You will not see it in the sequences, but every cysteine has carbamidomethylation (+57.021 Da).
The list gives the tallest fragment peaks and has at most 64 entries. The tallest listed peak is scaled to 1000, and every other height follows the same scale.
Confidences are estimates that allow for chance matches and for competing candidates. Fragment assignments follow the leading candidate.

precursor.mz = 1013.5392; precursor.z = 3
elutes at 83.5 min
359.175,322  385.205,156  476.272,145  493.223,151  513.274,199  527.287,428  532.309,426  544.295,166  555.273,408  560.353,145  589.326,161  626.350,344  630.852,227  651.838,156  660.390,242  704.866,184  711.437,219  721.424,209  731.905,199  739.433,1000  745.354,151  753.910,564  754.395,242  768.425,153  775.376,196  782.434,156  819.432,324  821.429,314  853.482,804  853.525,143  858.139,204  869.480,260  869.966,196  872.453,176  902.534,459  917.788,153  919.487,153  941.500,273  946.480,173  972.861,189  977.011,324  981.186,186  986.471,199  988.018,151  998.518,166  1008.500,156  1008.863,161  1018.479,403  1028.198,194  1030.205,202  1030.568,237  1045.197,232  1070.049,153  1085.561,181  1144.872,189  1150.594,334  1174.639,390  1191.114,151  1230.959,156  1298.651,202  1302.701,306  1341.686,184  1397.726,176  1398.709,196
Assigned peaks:
mz,ion
660.390,y6
902.534,y8
1030.568,y9
544.295,y10²⁺
1174.639,y11
1302.701,y12
651.838,y12²⁺
1150.594,y21²⁺
527.287,b5
626.350,b6
739.433,b7
853.482,b8
872.453,y16-NH3²⁺
721.424,b7-H2O
711.437,a7
359.175,internal MVQ
555.273,internal PLTNE
Sequences that fit:
* VALQDVINPLTNEVMVQSGQQ[Deamidated]ITEAIVK, probability 0.80
* VALQDVINPLTNEVMVQSGQ[Deamidated]QITEAIVK, probability 0.05
Source protein: DNA-directed RNA polymerase subunit beta' (rpoC, A5FIJ4)

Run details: This one is from Flavobacterium johnsoniae. Proteolysis was carried out with trypsin. The peptides were measured on timsTOF Pro.